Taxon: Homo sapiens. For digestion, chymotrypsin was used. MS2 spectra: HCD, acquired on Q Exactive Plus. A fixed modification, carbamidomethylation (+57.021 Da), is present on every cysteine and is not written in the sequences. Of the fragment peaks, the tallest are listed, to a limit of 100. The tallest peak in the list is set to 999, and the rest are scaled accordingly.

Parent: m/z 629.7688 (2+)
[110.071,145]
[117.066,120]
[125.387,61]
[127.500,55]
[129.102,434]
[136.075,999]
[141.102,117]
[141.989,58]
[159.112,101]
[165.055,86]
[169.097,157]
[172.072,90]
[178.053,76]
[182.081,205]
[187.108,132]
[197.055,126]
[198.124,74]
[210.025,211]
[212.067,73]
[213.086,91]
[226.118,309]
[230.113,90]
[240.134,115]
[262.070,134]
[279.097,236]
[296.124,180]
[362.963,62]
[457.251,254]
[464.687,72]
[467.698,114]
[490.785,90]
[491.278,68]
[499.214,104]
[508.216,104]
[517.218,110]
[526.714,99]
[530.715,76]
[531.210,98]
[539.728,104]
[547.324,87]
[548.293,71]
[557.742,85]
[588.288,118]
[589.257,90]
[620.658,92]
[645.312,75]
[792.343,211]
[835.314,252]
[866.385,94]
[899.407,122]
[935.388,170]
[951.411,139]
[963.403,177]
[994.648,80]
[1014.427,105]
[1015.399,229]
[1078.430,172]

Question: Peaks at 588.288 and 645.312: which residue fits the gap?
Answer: Delta = 57.024; match: glycine (G) (residue mass 57.021).

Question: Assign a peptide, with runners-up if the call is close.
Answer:
1. GSVGRMGM(ox)GNNY, probability 98%

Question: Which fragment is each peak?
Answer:
a2: 117.066
Y immonium: 136.075
internal SV-CO: 159.112
internal SV-H2O: 169.097
internal GN: 172.072
y1: 182.081
internal SV: 187.108
b3-H2O: 226.118
y2-NH3: 279.097
y2: 296.124
b5: 457.251
y9 2+: 508.216
b11-NH3 2+: 530.715
y10 2+: 557.742
b6: 588.288
b7: 645.312
b8: 792.343
b10-CH4SO: 899.407
y9-CH4SO: 951.411
b10: 963.403
y9: 1015.399